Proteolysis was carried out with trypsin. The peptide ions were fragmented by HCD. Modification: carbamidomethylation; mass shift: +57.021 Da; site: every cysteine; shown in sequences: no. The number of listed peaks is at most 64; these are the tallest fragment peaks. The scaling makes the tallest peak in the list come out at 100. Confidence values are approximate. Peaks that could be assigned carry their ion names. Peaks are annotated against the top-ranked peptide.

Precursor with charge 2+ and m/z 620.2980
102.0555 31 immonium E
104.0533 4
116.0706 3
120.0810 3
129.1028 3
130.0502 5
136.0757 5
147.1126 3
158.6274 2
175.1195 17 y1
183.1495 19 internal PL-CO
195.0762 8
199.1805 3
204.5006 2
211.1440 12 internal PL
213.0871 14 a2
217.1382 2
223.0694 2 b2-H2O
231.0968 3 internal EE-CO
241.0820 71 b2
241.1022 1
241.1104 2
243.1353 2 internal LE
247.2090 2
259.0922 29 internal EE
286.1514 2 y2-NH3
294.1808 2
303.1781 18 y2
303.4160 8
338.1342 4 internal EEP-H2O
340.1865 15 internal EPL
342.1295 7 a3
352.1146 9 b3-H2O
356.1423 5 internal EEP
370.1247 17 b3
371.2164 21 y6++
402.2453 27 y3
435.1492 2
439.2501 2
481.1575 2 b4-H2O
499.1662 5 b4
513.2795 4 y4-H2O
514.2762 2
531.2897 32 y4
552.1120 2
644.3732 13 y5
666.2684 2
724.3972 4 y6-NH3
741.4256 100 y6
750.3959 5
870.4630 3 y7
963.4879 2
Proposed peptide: [Gln->pyro-Glu]-QEEEPLEVQR - confident
Chemical formula: C52H82N14O21
Calculated monoisotopic mass: 1238.5779 Da
Precursor error: +2.9 ppm
Explained intensity: 87%
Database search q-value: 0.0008
Measured neutral mass: 1238.581 Da